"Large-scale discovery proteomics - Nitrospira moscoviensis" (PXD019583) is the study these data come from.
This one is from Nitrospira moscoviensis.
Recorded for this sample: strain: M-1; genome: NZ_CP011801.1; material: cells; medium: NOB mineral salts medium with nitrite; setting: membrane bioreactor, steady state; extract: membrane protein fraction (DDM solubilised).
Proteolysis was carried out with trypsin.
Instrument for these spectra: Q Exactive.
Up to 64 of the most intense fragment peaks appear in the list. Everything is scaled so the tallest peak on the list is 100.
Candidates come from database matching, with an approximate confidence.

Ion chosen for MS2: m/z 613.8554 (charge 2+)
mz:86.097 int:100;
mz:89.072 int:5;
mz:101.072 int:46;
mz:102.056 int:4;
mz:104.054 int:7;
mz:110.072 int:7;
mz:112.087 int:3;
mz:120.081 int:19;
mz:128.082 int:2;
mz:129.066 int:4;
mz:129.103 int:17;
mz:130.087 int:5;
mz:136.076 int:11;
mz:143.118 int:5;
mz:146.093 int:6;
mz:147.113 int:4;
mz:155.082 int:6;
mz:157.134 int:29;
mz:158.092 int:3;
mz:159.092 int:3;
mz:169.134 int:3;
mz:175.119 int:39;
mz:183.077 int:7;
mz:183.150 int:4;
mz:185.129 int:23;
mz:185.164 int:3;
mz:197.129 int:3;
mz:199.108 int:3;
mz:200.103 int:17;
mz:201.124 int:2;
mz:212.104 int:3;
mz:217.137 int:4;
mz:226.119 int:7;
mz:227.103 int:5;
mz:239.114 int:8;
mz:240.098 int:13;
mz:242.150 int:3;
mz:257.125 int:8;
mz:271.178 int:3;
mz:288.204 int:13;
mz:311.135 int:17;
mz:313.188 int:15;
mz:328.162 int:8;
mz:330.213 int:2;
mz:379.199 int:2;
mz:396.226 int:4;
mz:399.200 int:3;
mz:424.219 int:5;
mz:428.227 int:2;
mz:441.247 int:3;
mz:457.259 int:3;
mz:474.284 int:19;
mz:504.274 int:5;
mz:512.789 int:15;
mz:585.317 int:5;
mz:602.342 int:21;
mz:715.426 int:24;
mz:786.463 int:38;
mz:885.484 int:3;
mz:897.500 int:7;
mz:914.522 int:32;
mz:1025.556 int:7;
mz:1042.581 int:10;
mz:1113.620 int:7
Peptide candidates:
#1 IAQQALQWIR	high, 99%
PTMs: none
Elemental formula: C56H91N17O14
Share of listed intensity explained: 70%
Bond coverage: 9 of 9
Observed mass: 1225.696 Da
Identified fragments: 86.097 is immonium L/I; 101.072 is immonium Q; 175.119 is y1; 786.463 is y6; 914.522 is y7; 157.134 is a2; 715.426 is y5; 185.129 is b2; 602.342 is y4; 474.284 is y3; 200.103 is internal AQ; 313.188 is b3; 288.204 is y2; 1042.581 is y8; 257.125 is internal QQ; 328.162 is internal AQQ; 897.500 is y7-NH3; 1113.620 is y9; 1025.556 is y8-NH3; 424.219 is b4-NH3; 585.317 is y4-NH3; 242.150 is internal LQ; 441.247 is b4; 457.259 is y3-NH3; 399.200 is internal AQQA; 159.092 is immonium W; 158.092 is y1-NH3; 271.178 is y2-NH3; 112.087 is immonium R-NH3; 428.227 is internal LQW